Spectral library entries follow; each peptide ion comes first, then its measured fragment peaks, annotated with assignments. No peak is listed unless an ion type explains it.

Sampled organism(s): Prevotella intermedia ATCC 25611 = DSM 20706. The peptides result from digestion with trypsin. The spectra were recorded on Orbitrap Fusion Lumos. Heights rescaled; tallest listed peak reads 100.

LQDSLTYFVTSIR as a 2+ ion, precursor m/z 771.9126
picco 120.081: 5 "imm F"
picco 136.075: 6 "imm Y"
picco 175.119: 18 "y1"
picco 201.123: 8 "internal-SL"
picco 225.123: 20 "b2-NH3"
picco 242.150: 37 "b2"
picco 244.093: 15 "internal-QD"
picco 271.176: 5 "y2-NH3"
picco 288.203: 7 "y2"
picco 298.140: 12 "internal-DSL-H2O"
picco 316.151: 5 "internal-DSL"
picco 340.151: 6 "b3-NH3"
picco 357.177: 18 "b3"
picco 375.236: 9 "y3"
picco 426.199: 9 "b4-H2O"
picco 444.209: 7 "b4"
picco 459.256: 7 "y4-NH3"
picco 476.284: 19 "y4"
picco 575.352: 16 "y5"
picco 706.364: 6 "y12-H2O(2+)"
picco 722.421: 36 "y6"
picco 885.484: 54 "y7"
picco 986.531: 86 "y8"
picco 1099.616: 23 "y9"
picco 1186.648: 30 "y10"
picco 1301.674: 100 "y11"
Confidence: very high, 99%

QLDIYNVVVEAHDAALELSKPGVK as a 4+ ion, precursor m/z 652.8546
picco 110.071: 15 "imm H"
picco 129.102: 31 "y1-H2O"
picco 136.076: 55 "imm Y"
picco 201.123: 44 "internal-LS"
picco 214.155: 35 "a2"
picco 225.123: 17 "b2-NH3"
picco 229.118: 20 "internal-LD"
picco 278.114: 43 "internal-YN"
picco 340.149: 15 "b3-NH3"
picco 377.182: 21 "internal-YNV"
picco 400.256: 90 "y4"
picco 452.251: 16 "b4-H2O"
picco 528.350: 15 "y5"
picco 615.383: 37 "y6"
picco 648.600: 18 "p-NH3(4+)"
picco 682.882: 20 "y13(2+)"
picco 683.382: 22 "y13(2+) isotope"
picco 718.398: 30 "y14(2+)"
picco 728.468: 42 "y7"
picco 729.358: 48 "b6-H2O"
picco 775.385: 14 "b14-H2O(2+)"
picco 775.888: 18 "b14-H2O(2+) isotope"
picco 782.921: 36 "y15(2+)"
picco 828.426: 25 "b7-H2O"
picco 829.418: 14 "b7-NH3"
picco 832.456: 100 "y16(2+)"
picco 857.510: 25 "y8"
picco 881.991: 69 "y17(2+)"
picco 931.521: 20 "y18(2+)"
picco 970.594: 18 "y9"
picco 988.543: 26 "y19(2+)"
Confidence: very high, 99%

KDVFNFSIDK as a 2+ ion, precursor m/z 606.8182
picco 86.096: 39 "imm L/I"
picco 120.080: 49 "imm F"
picco 129.102: 100 "y1-H2O"
picco 130.086: 21 "y1-NH3"
picco 147.112: 43 "y1"
picco 226.118: 22 "b2-H2O"
picco 227.102: 14 "b2-NH3"
picco 244.128: 18 "b2"
picco 262.118: 11 "internal-FN"
picco 262.139: 35 "y2"
picco 462.256: 21 "y4"
picco 598.305: 20 "p-NH3(2+)"
picco 609.322: 13 "y5"
picco 723.368: 20 "y6"
picco 870.433: 34 "y7"
picco 951.497: 19 "b8"
picco 969.501: 25 "y8"
picco 1066.521: 17 "b9"
picco 1084.529: 54 "y9"
Confidence: very high, 99%